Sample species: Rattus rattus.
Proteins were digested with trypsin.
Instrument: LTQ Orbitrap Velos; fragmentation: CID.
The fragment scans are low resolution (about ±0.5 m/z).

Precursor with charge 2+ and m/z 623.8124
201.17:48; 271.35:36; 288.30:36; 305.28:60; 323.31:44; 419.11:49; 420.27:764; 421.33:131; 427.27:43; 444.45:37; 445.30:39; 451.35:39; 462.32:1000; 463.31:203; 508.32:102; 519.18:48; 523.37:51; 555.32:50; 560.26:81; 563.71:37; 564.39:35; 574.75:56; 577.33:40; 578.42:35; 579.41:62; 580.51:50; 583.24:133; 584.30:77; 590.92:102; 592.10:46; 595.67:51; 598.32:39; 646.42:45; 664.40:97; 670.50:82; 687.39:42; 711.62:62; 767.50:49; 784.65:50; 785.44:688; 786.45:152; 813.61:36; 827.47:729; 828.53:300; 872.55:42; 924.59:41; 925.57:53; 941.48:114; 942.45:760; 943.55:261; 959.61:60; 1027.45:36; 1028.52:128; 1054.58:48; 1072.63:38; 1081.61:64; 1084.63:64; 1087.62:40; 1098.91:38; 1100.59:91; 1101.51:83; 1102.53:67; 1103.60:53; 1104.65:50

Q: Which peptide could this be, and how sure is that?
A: [iTRAQ8plex]-DYSDSSLR, 0.99

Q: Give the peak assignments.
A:
288.30  y2 +LR
462.32  y4 +SS
577.33  y5 +D
664.40  y6 +S
827.47  y7 +Y
420.27  b1 +[iTRAQ8plex]-D
583.24  b2 +Y
670.50  b3 +S
785.44  b4 +D
872.55  b5 +S
959.61  b6 +S
1072.63  b7 +L
445.30  y4-NH3
560.26  y5-NH3
646.42  y6-H2O
767.50  b4-H2O
941.48  b6-H2O
1054.58  b7-H2O
555.32  a2
421.33  b1 isotope
463.31  y4 isotope
786.45  b4 isotope
828.53  y7 isotope

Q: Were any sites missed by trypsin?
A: No missed cleavages.

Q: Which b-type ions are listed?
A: b1, b2, b3, b4, b5, b6 and b7.

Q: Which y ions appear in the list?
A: y2, y4, y5, y6 and y7.